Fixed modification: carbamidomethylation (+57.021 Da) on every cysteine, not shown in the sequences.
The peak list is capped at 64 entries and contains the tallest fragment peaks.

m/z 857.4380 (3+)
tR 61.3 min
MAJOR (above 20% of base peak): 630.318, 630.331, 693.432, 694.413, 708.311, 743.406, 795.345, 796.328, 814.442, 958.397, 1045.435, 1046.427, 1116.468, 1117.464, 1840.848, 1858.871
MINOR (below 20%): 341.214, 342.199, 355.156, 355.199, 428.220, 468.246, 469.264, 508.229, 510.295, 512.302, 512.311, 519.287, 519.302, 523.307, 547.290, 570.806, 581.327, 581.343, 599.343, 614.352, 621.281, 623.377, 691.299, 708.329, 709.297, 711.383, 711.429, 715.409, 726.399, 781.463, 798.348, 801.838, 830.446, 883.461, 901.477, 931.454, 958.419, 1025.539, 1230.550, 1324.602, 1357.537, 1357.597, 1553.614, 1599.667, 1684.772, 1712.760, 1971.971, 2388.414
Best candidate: IIN[Deamidated]VASIPGLSFQLASYSSNNSMR
Certainty: good
Modifications: deamidation on N3 | Molecular formula: C112H180N30O37S | Precursor error: +2.9 ppm | Explained intensity: 41% | Bond coverage: 11 of 23 | Protein: T9SS C-terminal target domain-containing protein (D1632_04235, A0A3M7LEM2) | Location: 88-111 | Organism: Chryseobacterium nematophagum | Neutral mass: 2569.292 Da
Peak assignments: [(1858.871, "y17"), (795.345, "y7"), (694.413, "b7-18"), (958.397, "y8"), (1840.848, "y17-18"), (1045.435, "y9"), (708.311, "y6"), (1116.468, "y10"), (581.327, "b6-18"), (1971.971, "y18"), (342.199, "b3"), (621.281, "y5"), (512.311, "b5"), (599.343, "b6"), (1357.597, "y12"), (355.199, "internal SIPG")]

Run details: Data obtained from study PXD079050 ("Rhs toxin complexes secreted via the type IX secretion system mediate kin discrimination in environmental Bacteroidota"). The analysed material came from Chryseobacterium nematophagum. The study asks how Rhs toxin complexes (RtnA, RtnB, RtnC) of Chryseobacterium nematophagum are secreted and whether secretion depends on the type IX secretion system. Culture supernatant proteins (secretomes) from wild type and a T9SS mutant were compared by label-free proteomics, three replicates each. Conditions of this sample: material: culture supernatant (secreted proteins); genotype: wild type; time: overnight culture; extract: TCA precipitation. The proteins were cleaved with trypsin. Instrument of acquisition: timsTOF HT.